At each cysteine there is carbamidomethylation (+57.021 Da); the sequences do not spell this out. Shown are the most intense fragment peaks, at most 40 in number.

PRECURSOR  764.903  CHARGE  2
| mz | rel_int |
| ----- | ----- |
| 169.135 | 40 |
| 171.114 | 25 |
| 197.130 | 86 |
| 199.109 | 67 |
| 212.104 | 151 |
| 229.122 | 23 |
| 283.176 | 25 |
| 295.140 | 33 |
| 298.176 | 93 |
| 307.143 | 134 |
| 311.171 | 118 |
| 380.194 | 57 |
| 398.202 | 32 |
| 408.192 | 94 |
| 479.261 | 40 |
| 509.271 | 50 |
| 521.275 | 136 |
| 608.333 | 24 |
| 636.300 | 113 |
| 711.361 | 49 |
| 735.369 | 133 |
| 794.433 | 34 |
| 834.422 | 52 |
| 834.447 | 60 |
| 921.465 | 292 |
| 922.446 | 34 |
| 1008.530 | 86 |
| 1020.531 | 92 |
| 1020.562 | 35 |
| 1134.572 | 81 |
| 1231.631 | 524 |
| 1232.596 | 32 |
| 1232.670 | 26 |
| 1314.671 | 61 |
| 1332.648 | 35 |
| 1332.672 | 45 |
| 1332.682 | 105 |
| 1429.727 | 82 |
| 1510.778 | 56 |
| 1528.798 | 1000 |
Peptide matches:
* VPTPNVSVVDLTCK, 99%
PTMs: only the fixed ones
Elemental formula: C66H113N17O22S
Monoisotopic mass: 1527.7967 Da
Bond coverage: 12 of 13
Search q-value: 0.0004
Order not shown by the fragments: C13-K14
Fragment matches:
  169.135 a2
  171.114 internal-PT-CO
  197.130 b2
  199.109 internal-PT
  212.104 internal-PN
  298.176 b3
  307.143 y2
  311.171 internal-PNV
  398.202 internal-PNVS
  408.192 y3
  509.271 b5
  521.275 y4
  608.333 b6
  636.300 y5
  735.369 y6
  794.433 b8
  834.447 y7
  921.465 y8
  1008.530 b10
  1020.531 y9
  1134.572 y10
  1231.631 y11
  1314.671 y12-H2O
  1332.682 y12
  1429.727 y13
  1528.798 parent

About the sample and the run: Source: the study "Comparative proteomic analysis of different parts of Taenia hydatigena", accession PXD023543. Sample source (organism): Taenia hydatigena. Peptides were generated by digestion with trypsin. Note that the instrument was TripleTOF 5600.